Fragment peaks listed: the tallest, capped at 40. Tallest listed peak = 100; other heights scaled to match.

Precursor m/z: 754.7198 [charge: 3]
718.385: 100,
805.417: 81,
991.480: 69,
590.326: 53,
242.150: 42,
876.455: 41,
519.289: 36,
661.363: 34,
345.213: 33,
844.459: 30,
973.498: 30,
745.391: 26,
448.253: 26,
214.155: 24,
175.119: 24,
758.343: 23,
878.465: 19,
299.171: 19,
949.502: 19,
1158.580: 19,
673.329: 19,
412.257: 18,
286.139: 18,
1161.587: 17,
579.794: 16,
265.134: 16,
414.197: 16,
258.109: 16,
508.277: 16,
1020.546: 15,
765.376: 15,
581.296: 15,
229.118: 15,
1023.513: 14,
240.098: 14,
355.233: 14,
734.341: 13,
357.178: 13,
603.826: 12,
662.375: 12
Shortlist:
  QLLQDFVEQGLDASGAAASSVR (prob. 98%)
Modifications: none; Molecular formula: C96H156N28O35; Calculated mass: 2261.1288 Da; Bonds covered: 16 of 21; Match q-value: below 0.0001; Precursor neutral mass: 2261.138 Da
Ion assignments:
m/z 175.119: y1
m/z 448.253: y4
m/z 519.289: y5
m/z 590.326: y6
m/z 661.363: y7
m/z 718.385: y8
m/z 805.417: y9
m/z 876.455: y10
m/z 991.480: y11
m/z 1161.587: y13
m/z 581.296: y13(2+)
m/z 242.150: b2
m/z 355.233: b3
m/z 745.391: b6
m/z 844.459: b7
m/z 973.498: b8
m/z 1158.580: b10
m/z 214.155: a2
m/z 229.118: internal-VE
m/z 240.098: internal-EQ-H2O
m/z 258.109: internal-EQ
m/z 286.139: internal-GLD
m/z 299.171: internal-QGL
m/z 357.178: internal-LQD
m/z 414.197: internal-VEQG

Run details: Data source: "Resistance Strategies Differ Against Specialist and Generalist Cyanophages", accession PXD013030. The sample: organism: Synechococcus; treatment: cyanophage infection. Proteolysis was carried out with trypsin. MS2 spectra: HCD, acquired on Q Exactive.